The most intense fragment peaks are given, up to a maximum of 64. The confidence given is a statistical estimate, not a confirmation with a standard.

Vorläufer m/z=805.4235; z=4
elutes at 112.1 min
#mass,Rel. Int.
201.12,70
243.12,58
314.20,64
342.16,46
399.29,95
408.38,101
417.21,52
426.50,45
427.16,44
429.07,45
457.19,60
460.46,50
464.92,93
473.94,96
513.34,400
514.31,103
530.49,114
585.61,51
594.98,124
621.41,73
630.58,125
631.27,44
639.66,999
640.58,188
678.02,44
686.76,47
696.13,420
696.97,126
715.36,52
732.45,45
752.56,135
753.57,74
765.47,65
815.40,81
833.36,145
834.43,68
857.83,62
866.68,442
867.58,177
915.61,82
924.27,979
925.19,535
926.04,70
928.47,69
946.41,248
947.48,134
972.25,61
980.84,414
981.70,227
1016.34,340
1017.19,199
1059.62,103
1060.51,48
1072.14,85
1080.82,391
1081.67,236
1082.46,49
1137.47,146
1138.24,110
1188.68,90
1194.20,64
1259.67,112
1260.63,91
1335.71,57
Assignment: KDGN(deam)ASGTTLLEALDC(nem)ILPPTRPTDKPLR
Estimated confidence: high, 90%
Monoisotopic mass: 3217.6653 Da | Error: -0.1 ppm | Bonds covered: 12 of 28
Peak labels: 639.66 is y11^2; 924.27 is y15^2; 866.68 is y14^2; 696.13 is y12^2; 980.84 is y16^2; 513.34 is y4; 1080.82 is y18^2; 1016.34 is y17^2; 946.41 is b10; 1137.47 is y19^2; 833.36 is b9; 752.56 is y13^2 or y19-18^3; 947.48 is b10 M+1; 630.58 is b13^2; 594.98 is b12^2; 530.49 is b11^2; 1259.67 is b13 or y11-18; 514.31 is y4 M+1; 1059.62 is b11; 473.94 is b10^2; 399.29 is b4-17; 815.40 is b9-18; 928.47 is b10-18; 834.43 is b9 M+1; 417.21 is b9^2; 1060.51 is b11 M+1; 686.76 is b14^2; 732.45 is b8; 631.27 is b7

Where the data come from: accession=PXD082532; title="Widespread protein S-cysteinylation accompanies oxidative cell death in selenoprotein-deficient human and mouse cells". Species in the dataset: Homo sapiens and Mus musculus. Sample conditions: extract: in-gel tryptic digest. Peptides were produced with trypsin as the protease. Spectra from Orbitrap Fusion Lumos, fragmentation method HCD. The fragment scans are low resolution (about ±0.5 m/z).